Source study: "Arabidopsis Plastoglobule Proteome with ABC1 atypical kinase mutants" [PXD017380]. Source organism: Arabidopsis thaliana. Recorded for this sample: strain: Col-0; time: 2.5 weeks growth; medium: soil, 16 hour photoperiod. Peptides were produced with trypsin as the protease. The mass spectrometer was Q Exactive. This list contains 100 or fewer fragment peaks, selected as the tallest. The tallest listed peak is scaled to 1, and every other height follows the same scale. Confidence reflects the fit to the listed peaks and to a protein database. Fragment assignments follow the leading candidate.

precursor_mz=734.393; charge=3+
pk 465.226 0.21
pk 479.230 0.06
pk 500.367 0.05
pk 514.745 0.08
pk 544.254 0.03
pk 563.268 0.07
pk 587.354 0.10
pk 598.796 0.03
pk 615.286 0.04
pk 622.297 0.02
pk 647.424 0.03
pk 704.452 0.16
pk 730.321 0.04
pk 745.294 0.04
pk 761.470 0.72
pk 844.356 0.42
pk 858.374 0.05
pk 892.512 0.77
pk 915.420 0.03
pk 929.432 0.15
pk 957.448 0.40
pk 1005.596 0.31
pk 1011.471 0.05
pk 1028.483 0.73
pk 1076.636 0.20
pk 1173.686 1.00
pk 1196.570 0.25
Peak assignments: 647.424 y5; 704.452 y6 +G; 761.470 y7 +G; 892.512 y8 +M; 1005.596 y9 +I; 1076.636 y10 +A; 1173.686 y11 +P; 587.354 y11++; 544.254 b5; 615.286 b6 +A; 730.321 b7 +D; 844.356 b8 +N; 957.448 b9 +I; 479.230 b9++; 1028.483 b10 +A; 514.745 b10++; 563.268 b11++ +P; 1196.570 b12 +A; 598.796 b12++; 1011.471 b10-NH3
Assignment: VSGYHADNIAPAIMGGFVLIR (0.99)
Modifications: none
Intensity explained: 91%
Cleavages seen: 12 of 20
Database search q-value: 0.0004
Observed mass: 2200.157 Da